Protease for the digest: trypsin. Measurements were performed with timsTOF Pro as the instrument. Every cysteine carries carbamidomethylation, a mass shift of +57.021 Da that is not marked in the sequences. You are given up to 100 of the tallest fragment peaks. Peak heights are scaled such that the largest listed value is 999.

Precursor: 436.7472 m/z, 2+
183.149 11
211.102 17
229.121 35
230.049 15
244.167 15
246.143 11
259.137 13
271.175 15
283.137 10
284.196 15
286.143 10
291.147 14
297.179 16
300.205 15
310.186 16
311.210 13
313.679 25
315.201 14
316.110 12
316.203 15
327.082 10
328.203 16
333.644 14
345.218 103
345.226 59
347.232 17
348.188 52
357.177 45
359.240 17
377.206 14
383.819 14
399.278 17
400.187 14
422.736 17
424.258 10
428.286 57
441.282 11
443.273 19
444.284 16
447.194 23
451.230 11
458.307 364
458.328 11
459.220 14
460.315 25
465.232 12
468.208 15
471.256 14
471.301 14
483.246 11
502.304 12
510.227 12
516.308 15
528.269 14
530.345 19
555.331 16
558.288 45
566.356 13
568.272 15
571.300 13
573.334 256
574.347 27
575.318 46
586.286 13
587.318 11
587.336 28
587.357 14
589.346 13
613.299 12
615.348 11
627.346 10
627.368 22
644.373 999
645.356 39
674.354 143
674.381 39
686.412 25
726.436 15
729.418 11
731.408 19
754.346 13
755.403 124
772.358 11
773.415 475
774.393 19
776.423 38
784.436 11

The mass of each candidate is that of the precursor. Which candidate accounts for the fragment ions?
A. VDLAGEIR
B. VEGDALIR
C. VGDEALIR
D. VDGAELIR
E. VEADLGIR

VEADLGIR (E).

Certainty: confident, 98%
Fragment ions: {"y3": 345.226, "y4": 458.307, "y5": 573.334, "y6": 644.373, "y7": 773.415, "b2": 229.121, "b5": 528.269, "y2-17": 271.175, "y3-17": 328.203, "y4-17": 441.282, "y5-18": 555.331, "y6-17": 627.346, "y6-18^2+": 313.679, "y7-18": 755.403, "LGI internal": 284.196, "ADLG internal": 357.177}
Probable second peptide in the scan: TVMDLPAK (2+), giving y3 315.201, y4 428.286, b4 447.194, y6 674.354